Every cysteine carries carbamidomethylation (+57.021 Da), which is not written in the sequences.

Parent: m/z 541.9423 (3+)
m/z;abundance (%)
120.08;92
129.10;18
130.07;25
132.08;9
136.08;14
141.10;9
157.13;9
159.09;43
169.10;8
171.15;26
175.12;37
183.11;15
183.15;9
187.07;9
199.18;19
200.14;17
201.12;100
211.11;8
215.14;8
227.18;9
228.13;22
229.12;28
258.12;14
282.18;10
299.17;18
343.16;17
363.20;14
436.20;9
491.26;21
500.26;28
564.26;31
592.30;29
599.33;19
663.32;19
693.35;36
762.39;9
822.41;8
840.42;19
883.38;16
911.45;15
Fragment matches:
ion	m/z
imm. F	120.08
imm. W	159.09
y1	175.12
int. IN-CO	200.14
a2	201.12
b2-H2O	211.11
int. IN	228.13
b2	229.12
int. AW	258.12
int. NLA	299.17
b3	343.16
y3	363.20
y4	491.26
y5	592.30
y6	693.35
y7-H2O	822.41
y7	840.42
y8	911.45
Putative peptide: DINLAWAFTTQSTR, firm, 99%
Molecular formula: C72H110N20O23
Monoisotopic mass: 1622.8053 Da
Intensity explained: 62%
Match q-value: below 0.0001
From protein: Lipoprotein (MXAN_7039, Q1CWS1)
Precursor neutral mass: 1622.805 Da

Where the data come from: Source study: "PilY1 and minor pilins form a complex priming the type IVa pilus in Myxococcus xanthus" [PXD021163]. The sample comes from Myxococcus xanthus DK 1622. The proteins underwent trypsin digestion. What were the spectra measured on? Q Exactive.